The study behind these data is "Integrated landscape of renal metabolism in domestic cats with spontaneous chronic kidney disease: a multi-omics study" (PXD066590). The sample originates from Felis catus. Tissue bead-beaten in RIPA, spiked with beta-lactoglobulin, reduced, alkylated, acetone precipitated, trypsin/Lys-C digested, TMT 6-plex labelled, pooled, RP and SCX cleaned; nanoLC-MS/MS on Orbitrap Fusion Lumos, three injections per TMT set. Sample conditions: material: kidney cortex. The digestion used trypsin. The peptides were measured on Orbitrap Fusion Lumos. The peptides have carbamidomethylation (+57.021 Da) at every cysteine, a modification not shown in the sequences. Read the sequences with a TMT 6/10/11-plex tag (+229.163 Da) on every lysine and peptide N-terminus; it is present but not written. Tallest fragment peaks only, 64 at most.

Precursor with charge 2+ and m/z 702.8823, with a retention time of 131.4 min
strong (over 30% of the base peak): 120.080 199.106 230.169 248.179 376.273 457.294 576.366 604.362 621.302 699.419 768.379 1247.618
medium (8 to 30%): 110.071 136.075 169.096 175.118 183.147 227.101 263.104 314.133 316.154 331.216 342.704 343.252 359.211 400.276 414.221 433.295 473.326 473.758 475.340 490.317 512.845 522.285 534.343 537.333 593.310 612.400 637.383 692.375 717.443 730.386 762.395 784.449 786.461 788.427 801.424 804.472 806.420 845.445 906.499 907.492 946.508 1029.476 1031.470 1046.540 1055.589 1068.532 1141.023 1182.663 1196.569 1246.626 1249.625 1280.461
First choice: EFDFFNK
Reliability: 98%
PTMs: only the fixed ones
Chemical formula: C62[13C]8H99N11[15N]2O17
Calculated mass: 1403.7491 Da
Protein match: 1-phosphatidylinositol 4-kinase (PI4KA, A0ABI8ADM1)
Organism: Felis catus
Observed mass: 1403.750 Da
Order not shown by the fragments: F2-D3
Assigned peaks:
y1 +K 376.273
y2 +N 490.317
y3 +F 637.383
y4 +F 784.449
y6 +FD 1046.540
b1 +E 359.211
b3 +FD 621.302
b4 +F 768.379
b6 +FN 1029.476
a1 331.216
a3 593.310
F immonium 120.080
tag ion 230.169